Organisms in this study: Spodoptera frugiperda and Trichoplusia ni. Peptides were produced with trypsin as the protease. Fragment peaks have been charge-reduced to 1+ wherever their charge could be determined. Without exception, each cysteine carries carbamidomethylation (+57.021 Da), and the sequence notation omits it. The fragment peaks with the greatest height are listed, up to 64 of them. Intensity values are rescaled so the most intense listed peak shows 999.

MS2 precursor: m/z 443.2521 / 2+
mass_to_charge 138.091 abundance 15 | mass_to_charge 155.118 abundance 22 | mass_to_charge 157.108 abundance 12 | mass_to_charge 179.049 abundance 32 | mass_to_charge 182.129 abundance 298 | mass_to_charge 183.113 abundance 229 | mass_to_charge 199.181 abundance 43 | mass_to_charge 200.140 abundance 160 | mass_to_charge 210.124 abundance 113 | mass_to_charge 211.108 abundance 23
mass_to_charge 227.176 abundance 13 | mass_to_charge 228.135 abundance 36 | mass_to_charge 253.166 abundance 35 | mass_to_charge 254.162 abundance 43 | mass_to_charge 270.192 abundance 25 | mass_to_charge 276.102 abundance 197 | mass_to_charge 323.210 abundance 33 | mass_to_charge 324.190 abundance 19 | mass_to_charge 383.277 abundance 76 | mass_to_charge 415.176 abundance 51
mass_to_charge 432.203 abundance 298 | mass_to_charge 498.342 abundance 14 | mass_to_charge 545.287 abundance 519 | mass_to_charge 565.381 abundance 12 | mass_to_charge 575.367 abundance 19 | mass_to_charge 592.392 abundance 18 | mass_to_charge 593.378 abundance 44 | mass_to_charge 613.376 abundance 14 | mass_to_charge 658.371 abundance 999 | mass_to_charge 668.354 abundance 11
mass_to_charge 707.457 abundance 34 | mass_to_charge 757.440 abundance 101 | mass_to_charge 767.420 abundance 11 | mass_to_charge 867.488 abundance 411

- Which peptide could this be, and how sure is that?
  QVLIRPC (99%)

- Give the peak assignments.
  179.049 y1; 199.181 internal LI-CO; 200.140 a2; 210.124 b2-H2O; 211.108 b2-NH3; 227.176 internal LI; 228.135 b2; 254.162 internal RP; 270.192 internal IR; 276.102 y2; 323.210 b3-H2O; 324.190 b3-NH3; 383.277 internal LIR; 415.176 y3-NH3; 432.203 y3; 545.287 y4; 592.392 b5-H2O; 593.378 b5-NH3; 658.371 y5; 707.457 b6; 757.440 y6

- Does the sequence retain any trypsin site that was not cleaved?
  No site was missed.

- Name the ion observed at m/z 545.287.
  It is y4 at m/z 545.287: the last 4 residues (IRPC), charge 1+.